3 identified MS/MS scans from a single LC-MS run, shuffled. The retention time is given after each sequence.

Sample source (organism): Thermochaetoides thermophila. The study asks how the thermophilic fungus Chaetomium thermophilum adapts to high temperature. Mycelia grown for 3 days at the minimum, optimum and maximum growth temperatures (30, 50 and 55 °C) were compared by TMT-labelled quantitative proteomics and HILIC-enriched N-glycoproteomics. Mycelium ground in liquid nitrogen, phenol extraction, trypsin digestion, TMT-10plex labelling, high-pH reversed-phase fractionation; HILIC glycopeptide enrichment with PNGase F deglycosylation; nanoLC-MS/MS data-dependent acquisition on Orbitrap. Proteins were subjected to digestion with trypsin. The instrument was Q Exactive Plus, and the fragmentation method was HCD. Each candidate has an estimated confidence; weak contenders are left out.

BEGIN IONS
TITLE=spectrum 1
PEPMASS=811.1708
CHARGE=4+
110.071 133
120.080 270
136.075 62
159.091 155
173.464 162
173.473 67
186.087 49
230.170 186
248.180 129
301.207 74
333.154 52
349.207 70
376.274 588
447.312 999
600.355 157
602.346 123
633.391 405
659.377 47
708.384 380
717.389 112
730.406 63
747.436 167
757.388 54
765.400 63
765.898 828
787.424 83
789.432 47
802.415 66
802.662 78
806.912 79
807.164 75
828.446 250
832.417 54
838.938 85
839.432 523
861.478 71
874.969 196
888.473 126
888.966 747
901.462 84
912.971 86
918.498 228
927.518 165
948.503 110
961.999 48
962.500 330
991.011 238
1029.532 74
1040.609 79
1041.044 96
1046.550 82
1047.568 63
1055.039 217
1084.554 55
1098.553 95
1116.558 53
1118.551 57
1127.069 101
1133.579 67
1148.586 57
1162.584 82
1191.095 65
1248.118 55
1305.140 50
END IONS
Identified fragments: 120.08 [imm F], 159.09 [imm W], 186.09 [int GQ], 230.17 [intact tag], 301.21 [b1], 333.15 [int FGQ], 376.27 [y1], 447.31 [y2], 602.35 [b4], 633.39 [y3], 659.38 [b5], 708.38 [b11++], 730.41 [y4-NH3], 747.44 [y4], 757.39 [b12-NH3++], 765.90 [b12++], 787.42 [b6], 806.91 [precursor-NH3++++], 807.16 [precursor-NH3++++ isotope], 839.43 [b13++], 861.48 [y5], 888.97 [b14++], 918.50 [y6], 962.50 [b15++], 991.01 [b16++], 1029.53 [y8-NH3], 1046.55 [y8], 1055.04 [b17++], 1098.55 [b18++], 1116.56 [y9-NH3], 1118.55 [b19-NH3++], 1127.07 [b19++], 1133.58 [y9], 1162.58 [b20++], 1191.10 [b21++], 1248.12 [b22++], 1305.14 [b23++]
Ranked matches:
1. (+229.16)-AGPFGQLFRPDN(+0.98)FVFGQSGAGNNWAK(+229.16)	near certain
Recorded at 33.2 min

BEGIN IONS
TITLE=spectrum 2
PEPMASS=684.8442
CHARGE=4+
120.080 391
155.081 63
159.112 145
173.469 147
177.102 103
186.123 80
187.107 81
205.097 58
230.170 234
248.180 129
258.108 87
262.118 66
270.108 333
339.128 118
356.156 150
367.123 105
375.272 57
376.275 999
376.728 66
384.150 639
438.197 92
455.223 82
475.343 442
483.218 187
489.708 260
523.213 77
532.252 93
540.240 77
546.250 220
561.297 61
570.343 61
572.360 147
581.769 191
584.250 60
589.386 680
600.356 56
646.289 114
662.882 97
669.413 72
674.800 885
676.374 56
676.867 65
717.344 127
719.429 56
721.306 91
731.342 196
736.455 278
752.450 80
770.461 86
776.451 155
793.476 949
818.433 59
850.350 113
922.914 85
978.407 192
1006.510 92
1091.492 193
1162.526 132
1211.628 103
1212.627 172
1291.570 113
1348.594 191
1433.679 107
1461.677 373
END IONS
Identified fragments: 120.08 [imm F], 155.08 [int PG], 159.11 [a2], 177.10 [int GF-CO], 187.11 [b2], 205.10 [int GF], 230.17 [intact tag], 258.11 [int EQ], 262.12 [int FN], 270.11 [int PGD], 376.28 [y1], 384.15 [int PGDN], 475.34 [y2], 483.22 [int PGDNV], 489.71 [b8++], 540.24 [int PGDNVG], 546.25 [b9++], 572.36 [y3-NH3], 581.77 [b10++], 584.25 [b5], 589.39 [y3], 646.29 [b11++], 674.80 [b12++], 719.43 [y4-NH3], 721.31 [b6], 731.34 [b13++], 736.46 [y4], 776.45 [y5-NH3], 793.48 [y5], 850.35 [b7], 922.91 [b17++], 978.41 [b8], 1091.49 [b9], 1162.53 [b10], 1291.57 [b11], 1348.59 [b12], 1433.68 [a13], 1461.68 [b13]
Ranked matches:
1. SVEMHHEQLAEGLPGDNVGFNVK(+229.16)	near certain
Recorded at 20.0 min

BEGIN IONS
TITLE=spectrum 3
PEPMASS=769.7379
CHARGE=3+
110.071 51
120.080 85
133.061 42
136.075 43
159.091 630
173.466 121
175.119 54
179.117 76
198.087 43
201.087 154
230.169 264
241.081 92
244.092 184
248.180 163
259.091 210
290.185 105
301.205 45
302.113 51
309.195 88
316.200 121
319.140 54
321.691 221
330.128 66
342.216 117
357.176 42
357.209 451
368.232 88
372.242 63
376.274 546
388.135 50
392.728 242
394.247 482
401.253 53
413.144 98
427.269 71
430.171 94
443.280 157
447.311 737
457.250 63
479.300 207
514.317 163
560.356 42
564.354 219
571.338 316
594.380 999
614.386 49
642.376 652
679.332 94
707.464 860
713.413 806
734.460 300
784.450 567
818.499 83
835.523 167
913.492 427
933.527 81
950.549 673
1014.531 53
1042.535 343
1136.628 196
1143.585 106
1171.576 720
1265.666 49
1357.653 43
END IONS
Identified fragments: 120.08 [imm F], 159.09 [imm W], 201.09 [int AE], 230.17 [intact tag], 241.08 [int EE-H2O], 244.09 [int N(+0.98)Q], 259.09 [int EE], 301.21 [b1], 302.11 [int WN(+0.98)], 330.13 [int AEE], 357.18 [int N(+0.98)QL], 372.24 [b2], 376.27 [y1], 388.14 [int EEE], 430.17 [int WN(+0.98)Q], 443.28 [b3], 447.31 [y2], 514.32 [b4], 571.34 [b5], 594.38 [y3], 642.38 [b6], 707.46 [y4], 713.41 [b7], 784.45 [b8], 818.50 [y5-NH3], 835.52 [y5], 913.49 [b9], 933.53 [y6-NH3], 950.55 [y6], 1042.54 [b10], 1136.63 [y7], 1143.59 [a11], 1171.58 [b11], 1265.67 [y8], 1357.65 [b12]
Ranked matches:
1. (+229.16)-AAAAGAAAEEEWN(+0.98)QLFAK(+229.16)	near certain
Recorded at 27.8 min